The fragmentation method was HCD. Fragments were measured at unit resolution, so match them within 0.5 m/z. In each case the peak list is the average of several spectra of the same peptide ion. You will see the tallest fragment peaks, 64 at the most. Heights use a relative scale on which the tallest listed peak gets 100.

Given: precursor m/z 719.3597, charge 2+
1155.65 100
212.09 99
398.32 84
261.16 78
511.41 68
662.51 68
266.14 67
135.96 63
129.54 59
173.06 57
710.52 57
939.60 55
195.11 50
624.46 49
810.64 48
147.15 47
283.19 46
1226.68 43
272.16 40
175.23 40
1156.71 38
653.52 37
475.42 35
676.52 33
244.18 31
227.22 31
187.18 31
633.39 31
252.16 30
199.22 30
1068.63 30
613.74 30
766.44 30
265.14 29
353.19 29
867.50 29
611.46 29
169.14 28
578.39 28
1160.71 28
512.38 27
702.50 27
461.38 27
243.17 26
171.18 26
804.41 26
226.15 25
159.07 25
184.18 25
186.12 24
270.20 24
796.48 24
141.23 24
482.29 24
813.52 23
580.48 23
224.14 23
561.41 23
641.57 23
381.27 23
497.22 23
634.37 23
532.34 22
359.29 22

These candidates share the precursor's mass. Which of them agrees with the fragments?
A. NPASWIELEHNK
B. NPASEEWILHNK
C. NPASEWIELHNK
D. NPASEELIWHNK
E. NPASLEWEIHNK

NPASEEWILHNK, candidate B.

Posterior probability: 99%
Matched peaks: 1155.65 -> y9 | 212.09 -> b2 | 398.32 -> y3 | 261.16 -> y2 | 511.41 -> y4 | 662.51 -> y11(2+) | 266.14 -> b3-NH3 | 710.52 -> parent-H2O(2+) | 939.60 -> y7 | 195.11 -> b2-NH3 | 624.46 -> y5 | 810.64 -> y6 | 147.15 -> y1 | 283.19 -> b3 | 1226.68 -> y10 | 1156.71 -> y9+i | 1068.63 -> y8 | 265.14 -> b3-H2O | 353.19 -> b4-NH3 | 578.39 -> y9(2+) | 512.38 -> y4+i | 461.38 -> y7-H2O(2+) | 243.17 -> y2-H2O | 159.07 -> imm. W | 184.18 -> a2 | 796.48 -> b7-H2O | 482.29 -> b5-NH3 | 381.27 -> y3-NH3